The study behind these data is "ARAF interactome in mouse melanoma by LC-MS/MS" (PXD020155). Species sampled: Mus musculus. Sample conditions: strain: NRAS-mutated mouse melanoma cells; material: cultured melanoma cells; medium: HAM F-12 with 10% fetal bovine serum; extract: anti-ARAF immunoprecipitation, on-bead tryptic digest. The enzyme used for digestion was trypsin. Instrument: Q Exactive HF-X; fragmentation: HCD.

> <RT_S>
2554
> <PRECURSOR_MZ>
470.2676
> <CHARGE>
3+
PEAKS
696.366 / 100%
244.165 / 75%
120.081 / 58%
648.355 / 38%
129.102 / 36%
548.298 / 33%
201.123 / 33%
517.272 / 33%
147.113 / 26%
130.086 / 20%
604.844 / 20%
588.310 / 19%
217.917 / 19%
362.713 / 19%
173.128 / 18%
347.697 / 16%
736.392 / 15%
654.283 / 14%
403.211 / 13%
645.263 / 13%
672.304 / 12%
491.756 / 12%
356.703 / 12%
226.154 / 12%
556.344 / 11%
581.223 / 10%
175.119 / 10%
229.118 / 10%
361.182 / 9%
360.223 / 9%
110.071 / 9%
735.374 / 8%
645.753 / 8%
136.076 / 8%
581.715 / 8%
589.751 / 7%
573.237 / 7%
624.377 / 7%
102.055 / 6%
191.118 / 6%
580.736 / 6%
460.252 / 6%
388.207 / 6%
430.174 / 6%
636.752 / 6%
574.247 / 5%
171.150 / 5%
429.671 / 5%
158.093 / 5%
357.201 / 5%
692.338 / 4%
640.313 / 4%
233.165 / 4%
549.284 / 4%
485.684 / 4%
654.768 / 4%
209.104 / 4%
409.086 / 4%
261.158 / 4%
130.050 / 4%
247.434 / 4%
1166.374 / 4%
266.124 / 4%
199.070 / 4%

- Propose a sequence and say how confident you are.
  ISILEEPPRAQR - confident, 99%

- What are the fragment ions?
  * 175.119 = y1
* 362.713 = y6(2+)
* 491.756 = y8(2+)
* 548.298 = y9(2+)
* 604.844 = y10(2+)
* 648.355 = y11(2+)
* 201.123 = b2
* 158.093 = y1-17
* 173.128 = a2
* 102.055 = imm(E)

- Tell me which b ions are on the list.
  b2.

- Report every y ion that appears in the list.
  y1, y6, y8, y9, y10 and y11.

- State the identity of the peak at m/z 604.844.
  The peak at m/z 604.844 is assigned to y10(2+), which represents the last 10 residues (ILEEPPRAQR), charge 2+.